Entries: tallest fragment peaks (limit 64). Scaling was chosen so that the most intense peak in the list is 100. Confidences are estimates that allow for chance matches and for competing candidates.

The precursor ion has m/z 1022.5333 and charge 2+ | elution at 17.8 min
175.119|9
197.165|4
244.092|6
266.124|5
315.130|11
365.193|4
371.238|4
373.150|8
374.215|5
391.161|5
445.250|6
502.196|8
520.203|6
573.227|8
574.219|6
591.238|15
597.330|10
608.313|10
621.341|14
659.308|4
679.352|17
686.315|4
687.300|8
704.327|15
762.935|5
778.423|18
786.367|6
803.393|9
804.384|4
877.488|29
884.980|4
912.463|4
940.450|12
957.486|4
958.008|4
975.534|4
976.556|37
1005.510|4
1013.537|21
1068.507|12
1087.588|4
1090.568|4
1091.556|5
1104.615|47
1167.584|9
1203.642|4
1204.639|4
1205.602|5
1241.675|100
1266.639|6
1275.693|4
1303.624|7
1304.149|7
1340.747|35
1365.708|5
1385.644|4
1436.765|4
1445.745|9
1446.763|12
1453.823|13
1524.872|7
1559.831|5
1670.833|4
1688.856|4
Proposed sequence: EFNEALVHQVVVAYAAGAR
Estimated confidence: very strong, 99%
Lower-ranked matches: none in contention
Monoisotopic mass: 2043.0538 Da
Cleavages seen: 15 of 18
Neutral mass: 2043.052 Da
Matched peaks:
175.119|9 <y1>
197.165|4 <n/a>
244.092|6 <int NE>
266.124|5 <int HQ>
315.130|11 <int NEA>
365.193|4 <int VHQ>
371.238|4 <n/a>
373.150|8 <b3-H2O>
374.215|5 <y4>
391.161|5 <b3>
445.250|6 <y5>
502.196|8 <b4-H2O>
520.203|6 <b4>
573.227|8 <b5-H2O>
574.219|6 <b5-NH3>
591.238|15 <b5>
597.330|10 <n/a>
608.313|10 <y6>
621.341|14 <y12^2+>
659.308|4 <n/a>
679.352|17 <y7>
686.315|4 <b6-H2O>
687.300|8 <b6-NH3>
704.327|15 <b6>
762.935|5 <y15^2+>
778.423|18 <y8>
786.367|6 <b7-NH3>
803.393|9 <b7>
804.384|4 <n/a>
877.488|29 <y9>
884.980|4 <n/a>
912.463|4 <n/a>
940.450|12 <b8>
957.486|4 <n/a>
958.008|4 <y18^2+>
975.534|4 <n/a>
976.556|37 <y10>
1005.510|4 <n/a>
1013.537|21 <parent-H2O^2+>
1068.507|12 <b9>
1087.588|4 <y11-NH3>
1090.568|4 <n/a>
1091.556|5 <n/a>
1104.615|47 <y11>
1167.584|9 <b10>
1203.642|4 <n/a>
1204.639|4 <n/a>
1205.602|5 <n/a>
1241.675|100 <y12>
1266.639|6 <b11>
1275.693|4 <n/a>
1303.624|7 <n/a>
1304.149|7 <n/a>
1340.747|35 <y13>
1365.708|5 <b12>
1385.644|4 <n/a>
1436.765|4 <b13>
1445.745|9 <n/a>
1446.763|12 <n/a>
1453.823|13 <y14>
1524.872|7 <y15>
1559.831|5 <n/a>
1670.833|4 <b15>
1688.856|4 <n/a>

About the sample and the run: Environmental isolates cultivated from high-altitude Andean lakes were identified by tandem mass spectrometry proteotyping and compared with 16S rRNA gene sequencing. This dataset holds the shotgun proteome of isolate SS13, a potential new genus related to Chromatiaceae/Alteromonadaceae, searched against a Rheinheimera pan-proteome and its own genome-derived database. Recorded for this sample: organism: unclassified Chromatiaceae bacterium; strain: isolate SS13; material: cells. Proteins were subjected to digestion with trypsin. Measured on Q Exactive HF.